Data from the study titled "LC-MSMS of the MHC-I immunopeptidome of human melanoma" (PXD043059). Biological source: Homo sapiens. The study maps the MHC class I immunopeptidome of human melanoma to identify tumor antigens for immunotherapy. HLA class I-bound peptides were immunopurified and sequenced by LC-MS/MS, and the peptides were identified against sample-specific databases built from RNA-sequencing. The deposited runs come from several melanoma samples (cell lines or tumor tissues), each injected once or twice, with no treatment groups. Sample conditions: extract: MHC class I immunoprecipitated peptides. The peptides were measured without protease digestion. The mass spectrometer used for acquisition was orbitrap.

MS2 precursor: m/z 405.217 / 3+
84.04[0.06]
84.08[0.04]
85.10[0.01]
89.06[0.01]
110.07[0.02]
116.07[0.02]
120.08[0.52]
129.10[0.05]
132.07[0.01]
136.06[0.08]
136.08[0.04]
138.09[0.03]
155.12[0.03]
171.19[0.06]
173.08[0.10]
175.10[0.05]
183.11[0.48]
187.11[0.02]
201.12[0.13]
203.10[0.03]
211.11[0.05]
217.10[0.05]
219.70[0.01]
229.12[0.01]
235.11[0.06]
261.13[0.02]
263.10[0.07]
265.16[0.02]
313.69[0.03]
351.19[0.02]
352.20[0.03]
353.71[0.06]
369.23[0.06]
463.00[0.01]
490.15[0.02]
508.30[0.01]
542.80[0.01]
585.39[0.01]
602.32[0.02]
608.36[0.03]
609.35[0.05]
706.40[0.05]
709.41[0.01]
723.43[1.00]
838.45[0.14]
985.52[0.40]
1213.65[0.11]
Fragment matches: E-H2O immonium = 84.04; y1 = 116.07; F immonium = 120.08; a2 = 201.12; b2-H2O = 211.11; b2 = 229.12; int(FD-CO) = 235.11; int(FD) = 263.10; y5 2+ = 313.69; y6-NH3 2+ = 353.71; y3 = 369.23; y4-NH3 = 508.30; y9 2+ = 542.80; y5-H2O = 608.36; y5-NH3 = 609.35; y6-NH3 = 706.40; y6 = 723.43; y7 = 838.45; y8 = 985.52
Assignment: EVFDPTRPRP, very high, 99%
Chemical formula: C54H84N16O16; Share of listed intensity explained: 66%; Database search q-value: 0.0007; From protein: Adenylate kinase isoenzyme 5 (AK5, Q9Y6K8); Stretches of unproven order: T6-R7, P8-R9